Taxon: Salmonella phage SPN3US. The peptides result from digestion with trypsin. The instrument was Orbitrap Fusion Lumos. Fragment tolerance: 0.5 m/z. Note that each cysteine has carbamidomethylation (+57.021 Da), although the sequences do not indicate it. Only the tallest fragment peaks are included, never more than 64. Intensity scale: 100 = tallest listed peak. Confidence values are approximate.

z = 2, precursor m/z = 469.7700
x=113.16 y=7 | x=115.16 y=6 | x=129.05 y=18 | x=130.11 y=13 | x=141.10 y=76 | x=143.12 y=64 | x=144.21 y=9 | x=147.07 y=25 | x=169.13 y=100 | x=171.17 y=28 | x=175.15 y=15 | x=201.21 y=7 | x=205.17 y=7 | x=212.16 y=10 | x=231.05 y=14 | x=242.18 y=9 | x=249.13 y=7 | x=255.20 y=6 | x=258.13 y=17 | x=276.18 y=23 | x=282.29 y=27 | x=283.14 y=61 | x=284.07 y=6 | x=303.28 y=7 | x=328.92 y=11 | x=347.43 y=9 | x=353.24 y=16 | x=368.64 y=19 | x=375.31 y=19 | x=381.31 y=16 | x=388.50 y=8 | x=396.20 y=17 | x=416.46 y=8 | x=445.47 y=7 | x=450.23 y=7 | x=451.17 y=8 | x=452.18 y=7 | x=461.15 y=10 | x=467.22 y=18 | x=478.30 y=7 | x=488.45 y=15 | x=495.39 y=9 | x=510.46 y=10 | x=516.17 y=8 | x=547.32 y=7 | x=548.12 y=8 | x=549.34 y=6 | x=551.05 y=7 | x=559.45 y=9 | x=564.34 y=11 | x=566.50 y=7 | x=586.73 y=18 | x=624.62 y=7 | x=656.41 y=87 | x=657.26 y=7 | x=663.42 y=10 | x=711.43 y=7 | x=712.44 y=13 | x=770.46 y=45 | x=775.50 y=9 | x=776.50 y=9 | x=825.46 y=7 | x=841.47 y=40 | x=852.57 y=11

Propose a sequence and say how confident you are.
PANPALVEK (0.99)

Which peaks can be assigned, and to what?
147.07 y(1), 276.18 y(2), 375.31 y(3), 488.45 y(4), 559.45 y(5), 656.41 y(6), 328.92 y(6)^2, 770.46 y(7), 841.47 y(8), 169.13 b(2), 283.14 b(3), 451.17 b(5), 564.34 b(6), 663.42 b(7), 129.05 y(1)-18, 258.13 y(2)-18, 547.32 b(6)-17, 775.50 b(8)-17, 141.10 a(2), 255.20 a(3), 657.26 y(6) isotope

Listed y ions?
y1, y2, y3, y4, y5, y6, y7 and y8.